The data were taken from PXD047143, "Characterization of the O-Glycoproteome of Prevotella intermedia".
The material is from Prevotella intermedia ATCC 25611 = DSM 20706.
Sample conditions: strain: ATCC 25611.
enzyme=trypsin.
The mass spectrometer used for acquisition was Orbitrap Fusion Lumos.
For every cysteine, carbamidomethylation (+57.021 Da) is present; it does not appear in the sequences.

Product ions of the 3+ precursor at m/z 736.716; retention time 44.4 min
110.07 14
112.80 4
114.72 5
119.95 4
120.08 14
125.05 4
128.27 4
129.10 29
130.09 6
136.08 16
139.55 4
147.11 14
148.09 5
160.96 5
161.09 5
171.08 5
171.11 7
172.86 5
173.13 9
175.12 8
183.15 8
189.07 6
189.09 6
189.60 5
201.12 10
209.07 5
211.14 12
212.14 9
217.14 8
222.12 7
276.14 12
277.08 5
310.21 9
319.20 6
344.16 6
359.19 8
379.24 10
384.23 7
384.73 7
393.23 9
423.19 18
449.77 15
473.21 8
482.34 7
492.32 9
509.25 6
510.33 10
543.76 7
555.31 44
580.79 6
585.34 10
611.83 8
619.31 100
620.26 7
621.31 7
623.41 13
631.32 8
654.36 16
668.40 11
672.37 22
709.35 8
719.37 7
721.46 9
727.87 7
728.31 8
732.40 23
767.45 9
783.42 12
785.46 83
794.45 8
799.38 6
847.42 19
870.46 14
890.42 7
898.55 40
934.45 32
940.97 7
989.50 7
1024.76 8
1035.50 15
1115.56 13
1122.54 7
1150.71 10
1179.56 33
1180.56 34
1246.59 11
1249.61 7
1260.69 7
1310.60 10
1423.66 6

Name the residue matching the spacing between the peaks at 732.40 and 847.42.
They sit 115.02 apart, and that matches aspartate (D) (residue mass 115.03).

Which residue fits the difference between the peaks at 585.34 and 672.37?
The difference is 87.03, which corresponds to serine (S), residue mass 87.03.

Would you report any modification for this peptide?
Yes, it is modified: oxidation on M1 and oxidation on M18.

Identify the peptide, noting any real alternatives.
* M[Oxidation]KPLVSIIMGSTSDLPVM[Oxidation]EK - 0.99

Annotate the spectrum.
* 619.31 = y5
* 785.46 = b7
* 555.31 = y5-CH4SO
* 898.55 = b8
* 1180.56 = y11 M+1
* 1179.56 = y11
* 934.45 = y8
* 129.10 = y1-H2O
* 732.40 = y6
* 672.37 = b6
* 847.42 = y7
* 423.19 = y3
* 654.36 = b6-H2O
* 1035.50 = y9
* 449.77 = b8(2+)
* 870.46 = y8-CH4SO
* 147.11 = y1
* 1115.56 = y11-CH4SO
* 623.41 = internal PLVSII
* 783.42 = y7-CH4SO
* 211.14 = internal PL
* 276.14 = b2
* 668.40 = y6-CH4SO
* 1246.59 = y12-CH4SO
* 510.33 = internal PLVSI
* 201.12 = internal SI
* 585.34 = b5
* 1310.60 = y12
* 212.14 = b2-CH4SO
* 393.23 = b7(2+)
* 767.45 = b7-H2O
* 173.13 = internal SI-CO
* 310.21 = internal PLV
* 721.46 = b7-CH4SO
* 473.21 = internal PVM[Oxidation]E
* 359.19 = y3-CH4SO
* 183.15 = internal PL-CO
* 1122.54 = y10
* 384.23 = b7-H2O(2+)
* 344.16 = internal PVM[Oxidation]
* 509.25 = y9-H2O(2+)
* 189.09 = internal ST
* 130.09 = y1-NH3
* 189.07 = internal MG
* 277.08 = internal M[Oxidation]E
* 161.09 = internal ST-CO
* 171.08 = internal ST-H2O

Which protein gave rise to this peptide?
N5-carboxyaminoimidazole ribonucleotide mutase (purE, A0A2M8TVV9), residues 1 to 20.